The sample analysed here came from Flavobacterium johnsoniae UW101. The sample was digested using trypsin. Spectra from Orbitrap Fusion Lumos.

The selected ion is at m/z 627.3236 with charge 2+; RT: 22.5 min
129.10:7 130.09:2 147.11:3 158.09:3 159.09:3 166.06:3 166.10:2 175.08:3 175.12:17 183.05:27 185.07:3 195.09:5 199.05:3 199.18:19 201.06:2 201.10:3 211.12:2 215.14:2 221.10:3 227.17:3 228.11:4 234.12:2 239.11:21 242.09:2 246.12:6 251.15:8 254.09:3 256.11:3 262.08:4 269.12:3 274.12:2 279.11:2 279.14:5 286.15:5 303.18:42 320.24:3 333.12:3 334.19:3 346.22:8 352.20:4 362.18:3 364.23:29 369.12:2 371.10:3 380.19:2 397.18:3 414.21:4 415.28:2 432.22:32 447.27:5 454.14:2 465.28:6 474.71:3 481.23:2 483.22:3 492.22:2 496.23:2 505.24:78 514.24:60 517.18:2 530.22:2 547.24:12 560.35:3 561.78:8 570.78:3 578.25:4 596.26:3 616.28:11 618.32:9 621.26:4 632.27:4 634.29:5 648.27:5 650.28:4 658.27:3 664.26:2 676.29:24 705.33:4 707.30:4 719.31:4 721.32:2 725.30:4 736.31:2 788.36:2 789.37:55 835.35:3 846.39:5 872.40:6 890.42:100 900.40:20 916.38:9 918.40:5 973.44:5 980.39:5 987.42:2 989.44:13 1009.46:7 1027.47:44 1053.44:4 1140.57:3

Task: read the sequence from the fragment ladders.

For precursor m/z 627.3236 and charge 2+: neutral mass 1252.633 Da.

Stepping through the y ions from the C-terminus, beginning from water plus a proton (19.018):
y1 175.12: +156.10 = R
y2 303.18: +128.06 = Q
y3 432.22: +129.04 = E
y4 547.24: +115.02 = D
y5 676.29: +129.05 = E
y6 789.37: +113.08 = L/I
y7 890.42: +101.05 = T
y8 1027.47: +137.05 = H
y9 1140.57: +113.10 = L/I
What remains between the final y ion and the whole peptide (MH+)? 113.07 = L/I

b ladder from the N-terminus, baseline proton = 1.007:
b2 227.17: +226.16 = perhaps L/I + L/I
b3 364.23: +137.06 = H
b4 465.28: +101.05 = T

The matching peptide is IIHTLEDEQR; 1252.641 Da is its calculated mass. The ladders do not distinguish L from I.

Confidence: 99%
Assigned peaks:
y1-NH3	158.09
y1	175.12
a2	199.18
internal HT-CO	211.12
internal TL	215.14
internal HT-H2O	221.10
b2	227.17
internal HT	239.11
internal IH	251.15
y2-NH3	286.15
y2	303.18
internal IHT-H2O	334.19
b3-H2O	346.22
internal IHT	352.20
b3	364.23
y3-H2O	414.21
y3	432.22
b4-H2O	447.27
b4	465.28
internal HTLE	481.23
y8-H2O++	505.24
y8++	514.24
y4-NH3	530.22
y4	547.24
b5-H2O	560.35
y9-H2O++	561.78
y9++	570.78
parent-H2O++	618.32
y5-H2O	658.27
y5	676.29
y6	789.37
y7-H2O	872.40
y7	890.42
y8-H2O	1009.46
y8	1027.47
y9	1140.57